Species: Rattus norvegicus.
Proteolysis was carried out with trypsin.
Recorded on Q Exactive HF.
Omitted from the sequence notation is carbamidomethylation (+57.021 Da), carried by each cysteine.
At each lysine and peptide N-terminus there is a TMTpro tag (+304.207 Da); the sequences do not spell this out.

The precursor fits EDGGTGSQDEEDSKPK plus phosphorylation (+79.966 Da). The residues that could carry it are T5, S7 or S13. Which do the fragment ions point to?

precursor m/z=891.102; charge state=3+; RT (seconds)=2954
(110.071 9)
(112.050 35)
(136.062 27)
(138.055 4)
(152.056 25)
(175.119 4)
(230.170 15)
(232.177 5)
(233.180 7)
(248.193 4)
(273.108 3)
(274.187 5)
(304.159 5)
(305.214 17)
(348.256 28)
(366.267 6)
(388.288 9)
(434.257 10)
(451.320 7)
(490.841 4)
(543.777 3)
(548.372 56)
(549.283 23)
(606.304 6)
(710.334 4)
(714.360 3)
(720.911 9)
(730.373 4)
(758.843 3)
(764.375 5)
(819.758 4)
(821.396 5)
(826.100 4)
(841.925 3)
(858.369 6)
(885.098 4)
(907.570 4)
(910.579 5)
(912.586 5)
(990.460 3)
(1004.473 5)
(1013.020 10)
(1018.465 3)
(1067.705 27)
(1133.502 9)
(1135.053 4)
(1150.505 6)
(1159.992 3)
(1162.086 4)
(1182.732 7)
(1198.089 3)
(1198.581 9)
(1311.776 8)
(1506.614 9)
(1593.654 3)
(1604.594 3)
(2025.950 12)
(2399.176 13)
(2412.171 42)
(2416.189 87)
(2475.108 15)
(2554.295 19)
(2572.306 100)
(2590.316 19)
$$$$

S7 is the site: EDGGTGS[Phospho]QDEEDSKPK. On the basis of b5 at 764.375 and b6 at 821.396, the site that fits is S7, not T5. Looking at y7^2 at 720.911, y4 at 1067.705 and y6 at 1311.776, the match is with S7, not with S13.

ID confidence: 99%
Peak assignments:
| m/z | ion |
|---|---|
| 451.32 | y1 |
| 548.37 | y2 |
| 490.84 | y3^2 |
| 1067.71 | y4 |
| 1182.73 | y5 |
| 1311.78 | y6 |
| 720.91 | y7^2 |
| 434.26 | b1 |
| 549.28 | b2 |
| 606.30 | b3 |
| 764.38 | b5 |
| 821.40 | b6 |
| 1604.59 | b12 |
| 1013.02 | y14-98^2 |
| 1133.50 | b9-98 |
| 1506.61 | b12-98 |
| 1593.65 | b13-98 |
| 2025.95 | b14-98 |
| 885.10 | parent-18^3 |
| 305.21 | cleaved tag |